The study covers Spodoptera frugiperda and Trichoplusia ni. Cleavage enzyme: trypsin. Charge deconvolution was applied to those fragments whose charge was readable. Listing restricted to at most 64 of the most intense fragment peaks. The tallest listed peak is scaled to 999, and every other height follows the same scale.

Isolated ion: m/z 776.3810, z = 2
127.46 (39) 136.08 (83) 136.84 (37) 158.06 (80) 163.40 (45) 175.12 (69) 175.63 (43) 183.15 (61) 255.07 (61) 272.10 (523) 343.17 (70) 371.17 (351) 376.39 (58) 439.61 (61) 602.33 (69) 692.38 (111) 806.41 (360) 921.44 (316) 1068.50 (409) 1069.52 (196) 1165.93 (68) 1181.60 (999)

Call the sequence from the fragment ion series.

The neutral mass of the precursor (m/z 776.3810, 2+) is 1550.747 Da.

We read the y series from the C-terminus, starting from water plus a proton (19.018):
y1 175.12: +156.10 = R
y ion 692.38: +517.26 = a gap that this step does not resolve
y ion 806.41: +114.03 = N
y ion 921.44: +115.03 = D
y ion 1068.50: +147.06 = F
y ion 1181.60: +113.10 = L/I
Delta (MH+ - last y): 370.15 = a gap that this step does not resolve

b ladder, starting at 1.007 for a proton, read from the N-terminus:
b1 158.06: +157.05 = N with the terminal +43.01
b2 272.10: +114.04 = N
b3 371.17: +99.07 = V

Partial sequence: (+43.01)-NNVLFDN[gap 517.26]R. Each L may be isoleucine.

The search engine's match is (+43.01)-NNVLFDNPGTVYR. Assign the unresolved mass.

517.26 = PGTVY (calculated 517.254)
Total: 1550.748 Da calculated, 1550.747 Da from the precursor.

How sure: fairly confident
Assignments: 175.12 y(1); 692.38 y(6); 806.41 y(7); 921.44 y(8); 1068.50 y(9); 1181.60 y(10); 158.06 b(1); 272.10 b(2); 371.17 b(3); 255.07 b(2)-NH3; 343.17 a(3); 136.08 immonium Y